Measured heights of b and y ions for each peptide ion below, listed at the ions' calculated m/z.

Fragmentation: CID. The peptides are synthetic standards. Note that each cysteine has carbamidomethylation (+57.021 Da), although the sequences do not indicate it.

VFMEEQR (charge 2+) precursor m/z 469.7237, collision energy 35
175.119 28 y1
247.144 326 b2
281.135 1 y4(2+)
303.178 45 y2
346.655 90 y5(2+)
378.185 46 b3
420.189 109 y6(2+)
432.220 87 y3
507.227 29 b4
561.263 266 y4
636.270 27 b5
692.303 999 y5
764.328 30 b6
839.372 75 y6

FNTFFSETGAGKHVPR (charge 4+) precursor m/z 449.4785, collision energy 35
170.105 2 y4(3+)
175.119 17 y1
186.124 7 y3(2+)
212.803 4 y5(3+)
254.653 42 y4(2+)
255.489 16 y7(3+)
262.119 160 b2
272.172 67 y2
274.496 16 y8(3+)
308.179 187 y9(3+)
347.211 29 y6(2+)
351.193 27 y10(3+)
363.166 80 b3
371.240 35 y3
380.204 282 y11(3+)
382.730 50 y7(2+)
411.241 360 y8(2+)
461.764 402 y9(2+)
475.558 19 b13(3+)
478.249 180 y13(3+)
508.299 84 y4
508.581 84 b14(3+)
510.235 58 b4
511.932 999 y14(3+)
526.286 264 y10(2+)
549.946 219 y15(3+)
569.802 315 y11(2+)
636.394 1 y5
643.336 199 y12(2+)
644.304 213 b12(2+)
657.303 54 b5
693.415 3 y6
712.833 19 b13(2+)
716.870 33 y13(2+)
744.335 8 b6
764.453 1 y7
821.474 1 y8
873.378 15 b7
922.522 1 y9

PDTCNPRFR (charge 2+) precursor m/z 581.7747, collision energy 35
175.119 10 y1
213.087 12 b2
288.174 7 y4(2+)
314.135 10 b3
322.187 21 y2
345.196 9 y5(2+)
421.185 4 b7(2+)
425.211 12 y6(2+)
474.165 8 b4
475.735 999 y7(2+)
478.288 3 y3
494.719 5 b8(2+)
533.248 38 y8(2+)
575.341 18 y4
588.208 5 b5
685.261 2 b6
689.384 13 y5
841.362 17 b7
849.415 4 y6
950.463 3 y7
988.431 20 b8
1065.489 1 y8

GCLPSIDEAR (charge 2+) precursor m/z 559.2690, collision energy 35
175.119 3 y1
218.059 154 b2
246.156 9 y2
331.143 268 b3
375.199 13 y3
394.201 54 y7(2+)
428.196 14 b4
450.743 123 y8(2+)
490.226 57 y4
515.228 10 b5
530.758 7 y9(2+)
603.310 15 y5
628.312 42 b6
690.342 18 y6
743.339 8 b7
787.394 999 y7
872.382 11 b8
900.479 130 y8
943.419 7 b9

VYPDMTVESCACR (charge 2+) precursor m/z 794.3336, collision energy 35
263.139 10 b2
335.150 11 y2
360.192 2 b3
406.187 12 y3
441.184 1 y7(2+)
475.219 3 b4
557.228 4 y9(2+)
566.217 34 y4
606.259 21 b5
614.741 3 y10(2+)
653.249 72 y5
663.268 999 y11(2+)
707.307 25 b6
744.799 45 y12(2+)
782.292 110 y6
806.375 19 b7
881.360 49 y7
935.418 33 b8
982.408 52 y8
1022.450 14 b9
1113.449 25 y9
1182.481 10 b10
1228.475 9 y10
1253.518 9 b11
1325.528 99 y11
1413.548 8 b12
1488.592 1 y12

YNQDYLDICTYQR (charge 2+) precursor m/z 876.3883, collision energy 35
278.114 29 b2
303.178 46 y2
406.172 40 b3
466.241 98 y3
478.219 3 y7(2+)
521.199 134 b4
534.761 9 y8(2+)
567.289 255 y4
616.292 11 y9(2+)
684.262 171 b5
727.319 999 y5
737.835 232 y11(2+)
794.857 51 y12(2+)
797.346 234 b6
840.403 397 y6
912.373 168 b7
955.430 762 y7
1025.457 339 b8
1068.514 563 y8
1185.488 89 b9
1231.578 285 y9
1286.536 59 b10
1346.604 206 y10
1449.599 51 b11
1474.663 60 y11
1577.658 60 b12
1588.706 1 y12

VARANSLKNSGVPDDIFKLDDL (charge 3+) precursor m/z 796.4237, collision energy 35
247.129 8 y2
300.167 2 b6(2+)
302.171 3 y5(2+)
327.214 44 b3
362.156 1 y3
398.251 21 b4
420.756 31 b8(2+)
475.240 18 y4
477.778 104 b9(2+)
489.761 6 y8(2+)
512.294 123 b5
521.294 57 b10(2+)
547.274 15 y9(2+)
549.804 29 b11(2+)
595.801 176 y10(2+)
599.326 597 b6
599.339 597 b12(2+)
603.335 83 y5
645.335 14 y11(2+)
647.865 29 b13(2+)
705.378 195 b14(2+)
712.410 523 b7
717.362 49 y13(2+)
750.403 123 y6
762.892 248 b15(2+)
774.383 47 y14(2+)
819.434 91 b16(2+)
838.430 24 y15(2+)
840.505 238 b8
863.487 99 y7
892.968 129 b17(2+)
894.973 19 y16(2+)
938.489 26 y17(2+)
954.548 42 b9
957.016 251 b18(2+)
978.514 122 y8
995.510 15 y18(2+)
1013.558 44 b19(2+)
1031.029 17 y19(2+)
1041.580 26 b10
1071.071 55 b20(2+)
1093.541 36 y9
1098.601 23 b11
1128.585 12 b21(2+)
1144.598 5 y21(2+)
1190.594 999 y10
1197.670 156 b12
1289.662 22 y11
1294.723 3 b13
1346.684 40 y12
1409.750 5 b14
1433.716 20 y13
1524.776 4 b15
1547.759 21 y14
1637.861 1 b16
1675.854 1 y15
1784.929 1 b17

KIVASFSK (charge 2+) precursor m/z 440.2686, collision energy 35
147.113 15 y1
234.145 24 y2
242.186 72 b2
250.166 2 b5(2+)
270.145 1 y5(2+)
319.679 5 y6(2+)
341.255 40 b3
367.216 5 b7(2+)
376.221 5 y7(2+)
381.213 20 y3
412.292 22 b4
468.245 53 y4
499.324 9 b5
539.282 179 y5
638.351 999 y6
646.392 26 b6
733.424 65 b7
751.435 818 y7

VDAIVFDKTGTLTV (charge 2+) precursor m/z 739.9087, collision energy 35
215.103 30 b2
219.134 71 y2
286.140 131 b3
332.218 32 y3
360.219 4 y7(2+)
399.224 367 b4
433.266 29 y4
490.287 61 y5
491.266 14 y9(2+)
495.269 6 b9(2+)
498.292 296 b5
574.303 51 b11(2+)
591.335 85 y6
597.342 42 y11(2+)
630.845 169 b12(2+)
632.861 72 y12(2+)
645.361 214 b6
681.369 859 b13(2+)
690.374 140 y13(2+)
719.430 155 y7
760.388 121 b7
834.457 399 y8
888.483 100 b8
981.525 999 y9
989.530 130 b9
1046.552 109 b10
1080.594 675 y10
1147.599 181 b11
1193.678 45 y11
1260.683 506 b12
1264.715 16 y12
1361.731 5 b13

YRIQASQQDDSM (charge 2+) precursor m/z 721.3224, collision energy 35
237.090 91 y2
320.172 201 b2
352.117 37 y3
360.195 43 b6(2+)
424.225 19 b7(2+)
433.256 122 b3
467.144 77 y4
488.254 40 b8(2+)
545.767 41 b9(2+)
561.314 838 b4
595.203 419 y5
603.281 354 b10(2+)
632.352 999 b5
646.797 790 b11(2+)
719.383 14 b6
723.261 59 y6
810.293 467 y7
847.442 794 b7
881.331 467 y8
975.501 615 b8
1009.389 111 y9
1090.528 330 b9
1122.473 317 y10
1205.555 347 b10
1278.574 5 y11
1292.587 74 b11

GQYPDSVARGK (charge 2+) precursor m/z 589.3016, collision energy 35
186.087 132 b2
204.134 7 y2
309.190 3 y6(2+)
349.151 176 b3
360.235 22 y3
366.704 14 y7(2+)
415.230 147 y8(2+)
431.272 70 y4
446.203 4 b4
487.738 71 b9(2+)
496.762 660 y9(2+)
516.249 2 b10(2+)
530.341 31 y5
561.230 47 b5
617.373 246 y6
648.262 4 b6
732.400 54 y7
747.331 17 b7
818.368 7 b8
829.453 999 y8
974.469 37 b9
992.516 156 y9
1031.490 13 b10
1120.575 1 y10

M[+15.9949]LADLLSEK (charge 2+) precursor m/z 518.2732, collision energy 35
147.113 2 y1
261.127 287 b2
276.155 23 y2
332.164 169 b3
363.187 230 y3
388.213 6 y7(2+)
447.191 72 b4
476.271 175 y4
560.275 58 b5
589.356 111 y5
673.359 85 b6
704.383 405 y6
760.391 13 b7
775.420 999 y7
888.504 68 y8
889.434 31 b8

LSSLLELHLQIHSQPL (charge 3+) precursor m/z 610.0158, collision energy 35
201.123 50 b2
229.155 123 y2
288.155 10 b3
357.213 2 y3
401.239 15 b4
444.245 6 y4
447.258 4 b8(2+)
468.269 14 y8(2+)
503.800 6 b9(2+)
514.324 23 b5
567.830 16 b10(2+)
581.304 23 y5
593.341 136 y10(2+)
624.372 3 b11(2+)
643.366 12 b6
692.901 40 b12(2+)
694.388 10 y6
714.404 368 y12(2+)
736.417 12 b13(2+)
756.450 8 b7
770.946 97 y13(2+)
800.446 574 b14(2+)
814.462 999 y14(2+)
822.447 2 y7
848.973 30 b15(2+)
857.978 282 y15(2+)
893.509 6 b8
935.531 6 y8
1072.590 1 y9
1185.674 2 y10

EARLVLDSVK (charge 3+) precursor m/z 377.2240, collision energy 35
147.113 11 y1
167.110 2 y3(2+)
201.087 10 b2
224.624 48 y4(2+)
235.640 1 b4(2+)
246.181 11 y2
281.166 570 y5(2+)
285.174 13 b5(2+)
330.700 49 y6(2+)
333.213 591 y3
341.716 9 b6(2+)
357.188 2 b3
387.242 6 y7(2+)
399.229 3 b7(2+)
442.745 2 b8(2+)
448.240 603 y4
465.293 23 y8(2+)
470.272 2 b4
492.280 1 b9(2+)
500.811 3 y9(2+)
561.324 999 y5
569.341 6 b5
660.393 12 y6